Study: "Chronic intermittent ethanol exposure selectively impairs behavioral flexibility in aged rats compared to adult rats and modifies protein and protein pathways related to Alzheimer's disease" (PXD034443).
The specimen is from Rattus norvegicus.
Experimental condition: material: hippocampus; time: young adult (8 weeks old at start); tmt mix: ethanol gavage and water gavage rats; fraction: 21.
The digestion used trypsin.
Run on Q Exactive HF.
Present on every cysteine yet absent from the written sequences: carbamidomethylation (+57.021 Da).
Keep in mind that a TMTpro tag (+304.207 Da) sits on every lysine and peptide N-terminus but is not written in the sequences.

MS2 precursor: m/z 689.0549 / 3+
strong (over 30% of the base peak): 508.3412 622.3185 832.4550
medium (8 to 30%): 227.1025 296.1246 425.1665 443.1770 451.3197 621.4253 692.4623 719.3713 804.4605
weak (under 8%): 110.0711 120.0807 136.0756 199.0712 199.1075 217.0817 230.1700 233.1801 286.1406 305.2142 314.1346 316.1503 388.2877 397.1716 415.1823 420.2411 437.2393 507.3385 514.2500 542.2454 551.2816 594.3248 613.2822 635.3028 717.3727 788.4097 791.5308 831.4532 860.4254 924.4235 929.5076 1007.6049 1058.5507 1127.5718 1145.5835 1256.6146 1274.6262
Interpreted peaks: 199.0712 = internal ES-H2O, 199.1075 = internal PE-CO, 217.0817 = internal ES, 227.1025 = internal PE, 296.1246 = internal PES-H2O, 305.2142 = cleaved tag, 314.1346 = internal PES, 316.1503 = internal SEV, 420.2411 = b1, 437.2393 = internal PLPE, 443.1770 = internal PESE, 451.3197 = y1, 508.3412 = y2, 542.2454 = internal PESEV, 551.2816 = b2, 594.3248 = a3, 613.2822 = internal PESEVA, 621.4253 = y3, 622.3185 = b3, 692.4623 = y4, 719.3713 = b4, 791.5308 = y5, 804.4605 = a5, 832.4550 = b5, 929.5076 = b6, 1007.6049 = y7, 1058.5507 = b7, 1127.5718 = b8-H2O, 1145.5835 = b8, 1256.6146 = b9-H2O, 1274.6262 = b9
Sequence: DMAPLPESEVALGK (99%)
Formula: C79[13C]14H155N17[15N]4O28S
Theoretical neutral mass: 2064.1422 Da
Mass error: +0.3 ppm
Cleavages seen: 13 of 13
Source protein: Microtubule-associated protein 4 (Map4, Q5M7W5)
Protein positions: 476-489
Protein's organism: Rattus norvegicus
Observed mass: 2064.143 Da
Order not fixed by the main ion series: none